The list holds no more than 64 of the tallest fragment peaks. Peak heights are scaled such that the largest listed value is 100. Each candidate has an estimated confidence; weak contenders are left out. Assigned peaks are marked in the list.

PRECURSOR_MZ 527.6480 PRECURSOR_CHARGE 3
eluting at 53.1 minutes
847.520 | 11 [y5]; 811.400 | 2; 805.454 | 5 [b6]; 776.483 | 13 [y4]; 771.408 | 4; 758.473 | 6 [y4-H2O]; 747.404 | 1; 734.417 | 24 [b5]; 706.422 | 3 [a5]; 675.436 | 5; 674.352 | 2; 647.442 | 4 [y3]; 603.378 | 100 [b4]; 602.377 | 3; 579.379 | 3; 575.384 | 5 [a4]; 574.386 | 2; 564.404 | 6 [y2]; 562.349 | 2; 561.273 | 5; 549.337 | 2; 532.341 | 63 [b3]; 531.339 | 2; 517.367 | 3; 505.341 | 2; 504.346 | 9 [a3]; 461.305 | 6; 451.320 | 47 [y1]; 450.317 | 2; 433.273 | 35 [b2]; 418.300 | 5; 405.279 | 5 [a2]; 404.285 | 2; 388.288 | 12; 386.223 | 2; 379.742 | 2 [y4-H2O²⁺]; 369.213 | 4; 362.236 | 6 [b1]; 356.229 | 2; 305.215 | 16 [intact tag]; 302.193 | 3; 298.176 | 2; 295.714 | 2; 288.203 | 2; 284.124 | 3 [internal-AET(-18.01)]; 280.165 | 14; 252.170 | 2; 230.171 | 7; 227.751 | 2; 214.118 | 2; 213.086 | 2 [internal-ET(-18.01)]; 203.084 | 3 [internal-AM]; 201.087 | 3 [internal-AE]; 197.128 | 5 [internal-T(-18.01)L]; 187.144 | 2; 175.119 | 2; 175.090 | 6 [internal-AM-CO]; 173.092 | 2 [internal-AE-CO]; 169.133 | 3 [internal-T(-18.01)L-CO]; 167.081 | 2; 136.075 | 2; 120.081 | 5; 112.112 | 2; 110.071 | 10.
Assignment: (+304.21)-GAVAMAET(-18.01)LK(+304.21)
Conf.: probable
Competing matches: none
Mass error: -2.0 ppm
Source protein: Ran GTPase-activating protein 1 (RANGAP1, P46060)
Residues: 252-261

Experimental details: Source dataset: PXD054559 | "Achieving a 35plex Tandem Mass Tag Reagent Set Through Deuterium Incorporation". Source organism: Homo sapiens. Proteins were digested with trypsin. Fragmentation used: HCD.